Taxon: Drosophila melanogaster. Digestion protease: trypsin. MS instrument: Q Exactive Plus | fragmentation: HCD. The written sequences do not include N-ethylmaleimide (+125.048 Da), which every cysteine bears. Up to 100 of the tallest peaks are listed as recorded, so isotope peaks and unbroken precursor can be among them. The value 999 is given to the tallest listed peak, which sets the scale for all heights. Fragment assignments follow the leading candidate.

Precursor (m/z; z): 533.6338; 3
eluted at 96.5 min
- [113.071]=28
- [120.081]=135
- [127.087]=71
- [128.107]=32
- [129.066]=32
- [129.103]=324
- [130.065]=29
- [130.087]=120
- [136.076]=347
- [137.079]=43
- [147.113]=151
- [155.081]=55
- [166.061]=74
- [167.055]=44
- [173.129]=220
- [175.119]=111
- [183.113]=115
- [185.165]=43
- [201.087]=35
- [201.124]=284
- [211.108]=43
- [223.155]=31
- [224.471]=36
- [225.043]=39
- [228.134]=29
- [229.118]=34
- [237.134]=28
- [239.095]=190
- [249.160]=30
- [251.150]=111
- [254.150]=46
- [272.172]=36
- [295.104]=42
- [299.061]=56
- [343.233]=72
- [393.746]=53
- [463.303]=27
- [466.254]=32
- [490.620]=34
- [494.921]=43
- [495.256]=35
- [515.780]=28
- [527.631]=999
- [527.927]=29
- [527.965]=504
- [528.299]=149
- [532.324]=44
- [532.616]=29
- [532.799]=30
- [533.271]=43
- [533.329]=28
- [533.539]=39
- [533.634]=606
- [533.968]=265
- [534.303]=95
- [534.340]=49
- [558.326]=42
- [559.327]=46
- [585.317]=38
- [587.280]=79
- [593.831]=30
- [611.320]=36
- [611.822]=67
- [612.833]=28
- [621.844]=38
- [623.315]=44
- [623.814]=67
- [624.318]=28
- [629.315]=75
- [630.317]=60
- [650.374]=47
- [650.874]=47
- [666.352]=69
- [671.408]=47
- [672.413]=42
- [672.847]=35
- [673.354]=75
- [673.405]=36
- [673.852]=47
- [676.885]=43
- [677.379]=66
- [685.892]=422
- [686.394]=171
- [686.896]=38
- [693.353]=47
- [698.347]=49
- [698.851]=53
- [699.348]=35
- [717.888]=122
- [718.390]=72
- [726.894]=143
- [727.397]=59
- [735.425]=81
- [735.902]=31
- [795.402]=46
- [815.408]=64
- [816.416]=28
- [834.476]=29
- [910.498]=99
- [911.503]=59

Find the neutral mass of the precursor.
Mass (neutral) 1597.880 Da, computed as (m/z − 1.00728) × 3.

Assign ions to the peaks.
| m/z | ion |
|---|---|
| 129.103 | y1-H2O |
| 130.087 | y1-NH3 |
| 147.113 | y1 |
| 201.124 | a2 |
| 211.108 | b2-H2O |
| 229.118 | b2 |
| 393.746 | y6++ |
| 490.620 | y12+++ |
| 515.780 | y8++ |
| 527.631 | parent-H2O+++ |
| 527.965 | parent-H2O+++ 13C |
| 528.299 | parent-H2O+++ 13C2 |
| 533.634 | parent+++ |
| 533.968 | parent+++ 13C |
| 534.303 | parent+++ 13C2 |
| 585.317 | y9-NH3++ |
| 593.831 | y9++ |
| 650.374 | y10++ |
| 650.874 | y10++ 13C |
| 666.352 | b6-H2O |
| 673.405 | y5 |
| 676.885 | y11-H2O++ |
| 677.379 | y11-NH3++ |
| 685.892 | y11++ |
| 686.394 | y11++ 13C |
| 686.896 | y11++ 13C2 |
| 717.888 | b12-H2O++ |
| 718.390 | b12-H2O++ 13C |
| 726.894 | b12++ |
| 727.397 | b12++ 13C |
| 735.425 | y12++ |
| 795.402 | b7-H2O |

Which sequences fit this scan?
EVALRDELLRQEK
Estimated confidence: 0.99